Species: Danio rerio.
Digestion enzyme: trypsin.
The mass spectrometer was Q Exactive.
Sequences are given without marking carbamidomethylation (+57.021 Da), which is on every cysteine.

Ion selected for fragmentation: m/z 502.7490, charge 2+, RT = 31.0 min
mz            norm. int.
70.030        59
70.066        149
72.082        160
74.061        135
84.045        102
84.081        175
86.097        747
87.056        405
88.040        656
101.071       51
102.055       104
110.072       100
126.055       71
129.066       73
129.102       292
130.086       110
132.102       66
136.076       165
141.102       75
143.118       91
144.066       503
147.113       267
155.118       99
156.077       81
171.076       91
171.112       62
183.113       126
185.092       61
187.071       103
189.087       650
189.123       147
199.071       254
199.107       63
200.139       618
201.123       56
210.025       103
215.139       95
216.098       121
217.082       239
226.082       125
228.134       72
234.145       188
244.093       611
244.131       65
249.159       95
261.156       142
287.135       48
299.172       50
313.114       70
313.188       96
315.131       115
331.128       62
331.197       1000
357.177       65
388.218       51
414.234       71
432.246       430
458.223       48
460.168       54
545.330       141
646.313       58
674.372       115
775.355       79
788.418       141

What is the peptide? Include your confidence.
DTNEITPSK - 0.99

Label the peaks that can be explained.
70.066 is immonium P; 74.061 is immonium T; 84.045 is immonium E-H2O; 84.081 is immonium K-NH3; 86.097 is immonium L/I; 87.056 is immonium N; 88.040 is a1; 102.055 is immonium E; 129.102 is y1-H2O; 130.086 is y1-NH3; 147.113 is y1; 171.112 is int TP-CO; 185.092 is int PS; 189.087 is a2; 199.071 is b2-H2O; 199.107 is int TP; 215.139 is int IT; 216.098 is int TN; 217.082 is b2; 226.082 is int NE-H2O; 234.145 is y2; 244.093 is int NE; 313.114 is b3-H2O; 313.188 is y3-H2O; 331.128 is b3; 331.197 is y3; 357.177 is int NEI; 414.234 is y4-H2O; 432.246 is y4; 458.223 is int TNEI; 460.168 is b4; 545.330 is y5; 674.372 is y6; 788.418 is y7

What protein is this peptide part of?
Titin isoform X1 (ttn.1, A0AC58GHJ4), residues 6328 to 6336.

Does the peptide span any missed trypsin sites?
No missed cleavages.